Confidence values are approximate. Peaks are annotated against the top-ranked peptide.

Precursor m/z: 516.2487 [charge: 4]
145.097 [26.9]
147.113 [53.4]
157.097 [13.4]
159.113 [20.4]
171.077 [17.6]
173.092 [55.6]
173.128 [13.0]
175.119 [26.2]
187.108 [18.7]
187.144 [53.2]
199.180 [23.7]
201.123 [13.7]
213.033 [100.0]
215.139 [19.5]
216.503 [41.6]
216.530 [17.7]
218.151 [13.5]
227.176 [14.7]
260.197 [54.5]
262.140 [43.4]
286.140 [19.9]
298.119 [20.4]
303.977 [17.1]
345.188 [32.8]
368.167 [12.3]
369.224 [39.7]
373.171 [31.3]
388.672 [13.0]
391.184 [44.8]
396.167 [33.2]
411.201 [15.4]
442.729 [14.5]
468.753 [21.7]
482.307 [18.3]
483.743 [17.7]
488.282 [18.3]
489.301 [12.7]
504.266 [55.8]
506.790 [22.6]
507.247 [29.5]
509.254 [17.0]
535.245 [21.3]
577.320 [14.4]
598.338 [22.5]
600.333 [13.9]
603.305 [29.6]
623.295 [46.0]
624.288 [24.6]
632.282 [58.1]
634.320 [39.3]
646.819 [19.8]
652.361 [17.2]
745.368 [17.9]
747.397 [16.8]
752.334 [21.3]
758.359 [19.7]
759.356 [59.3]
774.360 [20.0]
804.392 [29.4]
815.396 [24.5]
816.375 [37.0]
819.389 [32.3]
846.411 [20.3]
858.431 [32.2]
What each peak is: y1 at 147.113 | y2 at 260.197 | y9^3 at 345.188 | b3-H2O at 396.167 | y8^2 at 468.753 | b4-H2O at 509.254 | y5 at 577.320 | y11^2 at 603.305 | b5-H2O at 623.295 | y12^2 at 646.819 | b6-H2O at 752.334 | y14-H2O^2 at 759.356
Assignment: EFHLNESGDPSSK[+57.0215]STEIK - 35%

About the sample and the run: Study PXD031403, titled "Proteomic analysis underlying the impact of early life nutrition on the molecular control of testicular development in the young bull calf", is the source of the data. Biological source: Bos taurus. Recorded for this sample: material: testes parenchyma. Digestion of the proteins employed trypsin. The instrument was Q Exactive, and the fragmentation method was HCD.